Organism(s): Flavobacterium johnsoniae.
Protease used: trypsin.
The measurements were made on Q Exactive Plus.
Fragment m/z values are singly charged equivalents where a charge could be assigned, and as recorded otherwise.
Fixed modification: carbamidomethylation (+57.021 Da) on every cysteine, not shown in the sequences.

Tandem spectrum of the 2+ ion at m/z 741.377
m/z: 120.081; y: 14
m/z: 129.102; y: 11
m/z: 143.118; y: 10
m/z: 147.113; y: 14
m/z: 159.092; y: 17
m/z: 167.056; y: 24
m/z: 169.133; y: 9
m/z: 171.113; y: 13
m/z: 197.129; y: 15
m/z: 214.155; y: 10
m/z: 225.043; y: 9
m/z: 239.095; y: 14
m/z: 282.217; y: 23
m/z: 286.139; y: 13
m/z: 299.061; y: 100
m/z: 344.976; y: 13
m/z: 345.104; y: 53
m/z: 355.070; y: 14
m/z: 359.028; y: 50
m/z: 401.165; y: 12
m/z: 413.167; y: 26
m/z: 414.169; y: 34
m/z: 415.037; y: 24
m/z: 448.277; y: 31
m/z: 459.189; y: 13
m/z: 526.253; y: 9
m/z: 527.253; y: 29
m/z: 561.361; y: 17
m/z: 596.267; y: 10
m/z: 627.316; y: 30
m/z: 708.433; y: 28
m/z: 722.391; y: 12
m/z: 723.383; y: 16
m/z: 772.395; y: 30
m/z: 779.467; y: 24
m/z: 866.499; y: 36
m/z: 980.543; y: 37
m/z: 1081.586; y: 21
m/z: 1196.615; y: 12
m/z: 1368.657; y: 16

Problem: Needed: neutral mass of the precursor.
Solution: Subtract 1.00728 from the m/z and multiply the result by 2: 1480.739 Da.

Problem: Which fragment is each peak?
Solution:
- y1, 147.113
- y4, 448.277
- y5, 561.361
- y6, 708.433
- y7, 779.467
- y8, 866.499
- y9, 980.543
- y10, 1081.586
- y11, 1196.615
- y13, 1368.657
- b2, 171.113
- b3, 286.139
- b4, 401.165
- y1-H2O, 129.102
- a2, 143.118
- imm. F, 120.081

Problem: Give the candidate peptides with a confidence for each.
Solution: LGDDTNSAFISTLK (confidence 99%)

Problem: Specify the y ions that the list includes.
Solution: y1, y4, y5, y6, y7, y8, y9, y10, y11 and y13.

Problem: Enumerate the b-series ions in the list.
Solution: b2, b3 and b4.